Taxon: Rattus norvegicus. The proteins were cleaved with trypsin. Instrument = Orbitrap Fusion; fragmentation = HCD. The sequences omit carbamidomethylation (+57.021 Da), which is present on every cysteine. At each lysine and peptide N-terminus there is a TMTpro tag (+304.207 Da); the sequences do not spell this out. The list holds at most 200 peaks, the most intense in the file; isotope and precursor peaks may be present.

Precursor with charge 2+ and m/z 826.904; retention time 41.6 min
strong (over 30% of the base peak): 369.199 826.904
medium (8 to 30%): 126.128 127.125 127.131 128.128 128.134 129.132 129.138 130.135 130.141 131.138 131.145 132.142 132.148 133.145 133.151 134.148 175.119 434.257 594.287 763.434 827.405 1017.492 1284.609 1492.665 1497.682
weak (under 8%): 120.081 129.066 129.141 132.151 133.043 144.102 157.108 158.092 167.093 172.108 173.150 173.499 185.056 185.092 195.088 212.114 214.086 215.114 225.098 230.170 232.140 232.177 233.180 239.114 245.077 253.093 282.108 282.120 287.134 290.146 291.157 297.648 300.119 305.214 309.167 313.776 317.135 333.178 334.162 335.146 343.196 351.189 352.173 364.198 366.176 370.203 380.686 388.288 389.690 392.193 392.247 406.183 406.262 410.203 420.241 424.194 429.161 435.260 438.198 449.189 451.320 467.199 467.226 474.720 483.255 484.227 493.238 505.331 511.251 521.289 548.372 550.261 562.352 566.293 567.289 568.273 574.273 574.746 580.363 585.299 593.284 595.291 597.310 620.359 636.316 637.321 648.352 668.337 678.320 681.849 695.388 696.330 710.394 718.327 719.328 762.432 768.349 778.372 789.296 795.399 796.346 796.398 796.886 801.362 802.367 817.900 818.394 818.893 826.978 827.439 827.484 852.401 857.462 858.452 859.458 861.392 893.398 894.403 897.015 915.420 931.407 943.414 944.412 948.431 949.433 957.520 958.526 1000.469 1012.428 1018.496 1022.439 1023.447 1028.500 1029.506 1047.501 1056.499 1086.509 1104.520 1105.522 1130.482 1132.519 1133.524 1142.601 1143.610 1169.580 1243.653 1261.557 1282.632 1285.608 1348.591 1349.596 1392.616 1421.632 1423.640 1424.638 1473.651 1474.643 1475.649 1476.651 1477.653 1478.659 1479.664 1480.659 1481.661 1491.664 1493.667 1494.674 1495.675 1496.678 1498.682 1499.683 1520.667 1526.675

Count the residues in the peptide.
Length: 11 residues.

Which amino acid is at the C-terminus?
R, arginine.

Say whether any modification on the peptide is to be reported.
No, none to report.

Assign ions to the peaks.
175.119 (y1), 232.140 (y2), 369.199 (y3), 484.227 (y4), 597.310 (y5), 710.394 (y6), 857.462 (y7), 1017.492 (y8), 1132.519 (y9), 1261.557 (y10), 392.247 (b1), 521.289 (b2), 636.316 (b3), 796.346 (b4), 943.414 (b5), 1056.499 (b6), 1169.580 (b7), 1284.609 (b8), 157.108 (y1-H2O), 158.092 (y1-NH3), 215.114 (y2-NH3), 351.189 (y3-H2O), 352.173 (y3-NH3), 467.199 (y4-NH3), 1000.469 (y8-NH3), 768.349 (a4), 915.420 (a5), 1028.500 (a6), 817.900 (p-H2O^2+), 826.904 (p^2+), 167.093 (internal HG-CO), 195.088 (internal HG), 225.098 (internal DH-CO), 245.077 (internal ED), 253.093 (internal DH), 366.176 (internal LDH), 120.081 (immonium F), 133.043 (immonium C(cam)), 305.214 (tag ion), 126.128 (reporter), 127.125 (reporter), 127.131 (reporter), 128.128 (reporter), 128.134 (reporter), 129.132 (reporter), 129.138 (reporter), 129.141 (reporter), 130.135 (reporter), 130.141 (reporter), 131.138 (reporter), 131.145 (reporter), 132.142 (reporter), 132.148 (reporter), 132.151 (reporter), 133.145 (reporter), 133.151 (reporter), 134.148 (reporter), 370.203 (y3 isotope), 637.321 (b3 isotope), 827.405 (p^2+ isotope), 944.412 (b5 isotope), 1018.496 (y8 isotope), 1029.506 (a6 isotope), 1133.524 (y9 isotope), 1285.608 (b8 isotope)

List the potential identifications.
SEDCFILDHGR [near certain]